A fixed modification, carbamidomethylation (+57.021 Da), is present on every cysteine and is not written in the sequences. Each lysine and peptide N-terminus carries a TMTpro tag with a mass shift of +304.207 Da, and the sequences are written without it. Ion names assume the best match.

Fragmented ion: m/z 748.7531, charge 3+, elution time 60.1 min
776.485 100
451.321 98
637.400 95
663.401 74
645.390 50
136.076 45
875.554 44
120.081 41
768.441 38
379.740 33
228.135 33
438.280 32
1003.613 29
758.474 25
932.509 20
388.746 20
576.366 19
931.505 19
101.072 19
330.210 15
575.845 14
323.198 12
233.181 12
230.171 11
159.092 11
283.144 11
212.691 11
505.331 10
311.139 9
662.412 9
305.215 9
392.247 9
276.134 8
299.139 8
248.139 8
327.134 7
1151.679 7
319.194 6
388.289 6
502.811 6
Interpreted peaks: 451.321: y1, 637.400: y2, 768.441: y3, 931.505: y4, 392.247: b1, 505.331: b2, 576.366: b3, 663.401: b4, 776.485: b5, 875.554: b6, 1003.613: b7, 645.390: b4-H2O, 758.474: b5-H2O, 228.135: int(VQ), 248.139: int(QF-CO), 276.134: int(QF), 283.144: int(FY-CO), 299.139: int(YY-CO), 311.139: int(FY), 327.134: int(YY), 101.072: immonium Q, 120.081: immonium F, 136.076: immonium Y, 159.092: immonium W, 305.215: cleaved tag, 932.509: y4+i
Match: SLASIVQFYYMWK
Assignment confidence: secure, 99%
Chemical formula: C96[13C]14H164N18[15N]4O25S | Precursor mass error: +2.9 ppm | Source protein: Metastasis-associated protein MTA2 (MTA2, O94776) | Organism: Homo sapiens | Precursor neutral mass: 2243.237 Da | Residues whose order the peaks leave open: F8-Y9

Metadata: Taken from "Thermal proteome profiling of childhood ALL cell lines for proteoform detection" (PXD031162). Sample: Homo sapiens. The sample: material: cells; health: childhood B cell precursor acute lymphoblastic leukemia; extract: soluble protein after heat treatment; fraction: 56. The peptides come from proteins digested with trypsin. Data were collected with HCD fragmentation on Q Exactive HF.